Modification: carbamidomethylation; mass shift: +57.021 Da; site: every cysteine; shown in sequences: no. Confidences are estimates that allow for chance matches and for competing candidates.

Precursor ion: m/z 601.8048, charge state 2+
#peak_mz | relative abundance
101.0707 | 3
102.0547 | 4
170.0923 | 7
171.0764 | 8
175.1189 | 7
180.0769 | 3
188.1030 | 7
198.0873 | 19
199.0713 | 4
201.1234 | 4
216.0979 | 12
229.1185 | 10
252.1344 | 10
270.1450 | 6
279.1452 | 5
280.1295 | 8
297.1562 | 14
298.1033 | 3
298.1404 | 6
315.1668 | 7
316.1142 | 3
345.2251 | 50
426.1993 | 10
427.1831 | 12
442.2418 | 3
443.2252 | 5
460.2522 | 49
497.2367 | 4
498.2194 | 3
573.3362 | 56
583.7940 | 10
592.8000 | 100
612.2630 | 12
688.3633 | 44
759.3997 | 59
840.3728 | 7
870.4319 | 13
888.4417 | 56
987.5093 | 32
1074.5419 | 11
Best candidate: DIQSADVGEIR (leaning, 70%); or DISQADVGEIR (doubtful, 25%)
Labelled peaks for the leading candidate: precursor-H2O 2+ at 592.80 | y7 at 759.40 | y5 at 573.34 | y6 at 688.36 | QS-H2O internal at 198.09 | QS internal at 216.10 | b6-H2O at 612.26 | b4-NH3 at 427.18 | b4-H2O at 426.20 | b2 at 229.12 | y1 at 175.12 | QS-CO internal at 188.10 | a2 at 201.12 | imm. E at 102.05 | b5-H2O at 497.24 | b5-NH3 at 498.22 | imm. Q at 101.07

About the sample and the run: The sample was taken from Lathyrus oleraceus. Sample conditions: material: chloroplast membrane fraction; extract: sucrose gradient membrane fraction, in-gel tryptic digest. enzyme=trypsin. Analysis was carried out on Orbitrap Eclipse.